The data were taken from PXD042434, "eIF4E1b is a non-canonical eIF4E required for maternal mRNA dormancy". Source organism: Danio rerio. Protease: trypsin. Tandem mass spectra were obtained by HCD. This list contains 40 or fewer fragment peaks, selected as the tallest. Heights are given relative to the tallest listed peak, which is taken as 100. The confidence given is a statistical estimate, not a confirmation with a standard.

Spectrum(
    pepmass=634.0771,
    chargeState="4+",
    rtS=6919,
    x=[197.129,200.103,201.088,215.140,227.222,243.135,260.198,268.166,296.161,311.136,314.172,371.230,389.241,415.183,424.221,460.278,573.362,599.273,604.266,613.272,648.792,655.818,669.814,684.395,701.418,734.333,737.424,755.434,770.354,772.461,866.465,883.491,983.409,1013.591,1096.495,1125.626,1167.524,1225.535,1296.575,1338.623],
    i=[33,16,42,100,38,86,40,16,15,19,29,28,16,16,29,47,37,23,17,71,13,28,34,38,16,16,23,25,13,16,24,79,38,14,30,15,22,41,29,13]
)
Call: LEGDSTELHDQIAE[Dehydrated]LQAQIAELK [highly likely, 85%] / anything else [less likely, 15%]
PTMs: dehydration on E14
Mass error: +3.4 ppm
Matched intensity: 68%
Protein: Myosin-9 isoform X1 (myh9b, A0AC58J082)
Protein positions: 1056-1078
Taxon: Danio rerio
Peak labels:
QA internal: 200.103
AE internal: 201.088
a2: 215.140
b2: 243.135
y2: 260.198
IAE[Dehydrated] internal: 296.161
IAE internal: 314.172
y3-H2O: 371.230
y3: 389.241
b4: 415.183
QIAE[Dehydrated] internal: 424.221
y4: 460.278
y5: 573.362
b11-H2O^2+: 604.266
b11^2+: 613.272
b12^2+: 669.814
y6-NH3: 684.395
y6: 701.418
y7-NH3: 755.434
y7: 772.461
y8-NH3: 883.491
b11: 1225.535
b12: 1338.623